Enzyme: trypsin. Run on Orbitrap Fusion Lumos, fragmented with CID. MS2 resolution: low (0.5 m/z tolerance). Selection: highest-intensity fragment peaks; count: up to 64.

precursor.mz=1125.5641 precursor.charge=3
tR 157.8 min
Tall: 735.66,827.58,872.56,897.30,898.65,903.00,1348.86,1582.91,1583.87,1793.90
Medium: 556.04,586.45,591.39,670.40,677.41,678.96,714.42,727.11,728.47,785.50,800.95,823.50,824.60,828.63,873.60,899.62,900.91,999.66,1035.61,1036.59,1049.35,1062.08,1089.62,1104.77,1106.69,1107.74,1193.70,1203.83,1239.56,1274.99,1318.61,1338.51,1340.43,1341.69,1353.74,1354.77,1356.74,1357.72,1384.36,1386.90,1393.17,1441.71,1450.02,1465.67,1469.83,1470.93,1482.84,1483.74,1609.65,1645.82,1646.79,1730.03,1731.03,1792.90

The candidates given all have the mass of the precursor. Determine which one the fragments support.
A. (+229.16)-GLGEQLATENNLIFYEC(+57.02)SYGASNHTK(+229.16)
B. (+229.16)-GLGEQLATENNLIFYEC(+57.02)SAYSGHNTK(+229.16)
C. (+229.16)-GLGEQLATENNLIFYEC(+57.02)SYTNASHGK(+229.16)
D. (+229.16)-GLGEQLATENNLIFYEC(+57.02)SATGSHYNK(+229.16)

B fits best. The number of matched b and y ions is 22 for A, 26 for B, 21 for C and 21 for D.

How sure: confident
Interpreted peaks: b(4) at 586.45, y(3) at 591.39, y(10) 2+ at 677.41, b(5) at 714.42, y(4) at 728.47, b(12) 2+ at 735.66, y(5) at 785.50, y(12) 2+ at 823.50, b(6) at 827.58, b(6) isotope at 828.63, y(6) at 872.56, y(6) isotope at 873.60, y(13) 2+ at 897.30, b(7) at 898.65, b(7) isotope at 899.62, b(8) at 999.66, y(7) at 1035.61, y(7) isotope at 1036.59, y(8)-NH3 at 1089.62, y(8) at 1106.69, y(8) isotope at 1107.74, y(9) at 1193.70, y(19) 2+ at 1239.56, y(20) 2+ at 1274.99, y(10) at 1353.74, y(10) isotope at 1354.77, b(11) at 1356.74, b(11) isotope at 1357.72, b(24) 2+ at 1450.02, b(12) at 1469.83, b(12) isotope at 1470.93, y(11) at 1482.84, b(13) at 1582.91, b(13) isotope at 1583.87, y(12) at 1645.82, y(12) isotope at 1646.79, b(14) at 1730.03, b(14) isotope at 1731.03, y(13) at 1792.90, y(13) isotope at 1793.90